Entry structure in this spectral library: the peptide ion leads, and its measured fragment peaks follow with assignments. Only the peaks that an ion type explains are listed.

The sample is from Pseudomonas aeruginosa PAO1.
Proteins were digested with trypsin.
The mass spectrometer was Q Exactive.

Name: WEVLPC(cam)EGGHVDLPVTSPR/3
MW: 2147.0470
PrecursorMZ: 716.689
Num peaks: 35
159.091 37 imm. W
175.119 6 y1+
201.123 6 int(VT)
229.118 6 int(EV)
230.096 8 int(PC(cam)-CO)
255.144 6 y2-NH3+
258.090 9 int(PC(cam))
272.170 9 y2+
288.134 25 a2+
316.128 90 b2+
352.163 5 int(HVD)
359.204 8 y3+
387.132 10 int(PC(cam)E)
415.196 32 b3+
444.155 4 int(PC(cam)EG)
460.249 10 y4+
559.320 4 y5+
638.234 15 int(PC(cam)EGGH)
656.370 51 y6+
762.369 10 y14++
769.455 39 y7+
801.882 10 y15-H2O++
810.892 100 y15++
867.436 15 y16++
884.479 36 y8+
916.969 6 y17++
981.483 5 y18++
983.548 24 y9+
1120.607 12 y10+
1177.626 8 y11+
1234.659 16 y12+
1363.702 9 y13+
1523.710 5 y14+
1620.775 8 y15+
1621.781 8 y15+ iso1
How sure: high

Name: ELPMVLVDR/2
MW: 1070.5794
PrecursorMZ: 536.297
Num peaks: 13
175.119 59 y1+
201.105 45 int(PM-CO)
215.138 66 a2+
229.100 50 int(PM)
290.145 6 y2+
322.175 7 b3-H2O+
328.169 13 int(PMV)
389.215 21 y3+
415.231 24 y7++
502.296 72 y4+
601.366 100 y5+
732.405 61 y6+
829.453 55 y7+
How sure: high

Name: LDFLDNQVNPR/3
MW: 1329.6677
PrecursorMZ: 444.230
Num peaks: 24
158.092 12 y1-NH3+
175.118 64 y1+
201.123 24 a2+
229.118 46 b2+
230.076 13 int(DN)
233.164 26 int(FL-CO)
235.107 23 int(DF-CO)
255.144 30 y2-NH3+
261.159 12 int(FL)
263.102 20 int(DF)
272.171 68 y2+
369.186 34 y3-NH3+
376.186 57 b3+
386.214 100 y3+
461.278 6 a4+
485.282 89 y4+
489.269 6 b4+
491.215 6 int(DFLD)
596.313 18 y5-NH3+
604.290 4 b5+
613.341 7 y5+
727.378 6 y6+
825.388 10 y7-NH3+
842.409 6 y7+
How sure: high

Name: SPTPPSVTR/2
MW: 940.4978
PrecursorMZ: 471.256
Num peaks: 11
157.097 29 a2+
175.119 29 y1+
185.093 38 b2+
280.163 12 y5++
286.140 7 b3+
328.690 60 y6++
370.211 8 y7-H2O++
462.262 12 y4+
559.318 90 y5+
656.373 100 y6+
757.422 26 y7+
How sure: high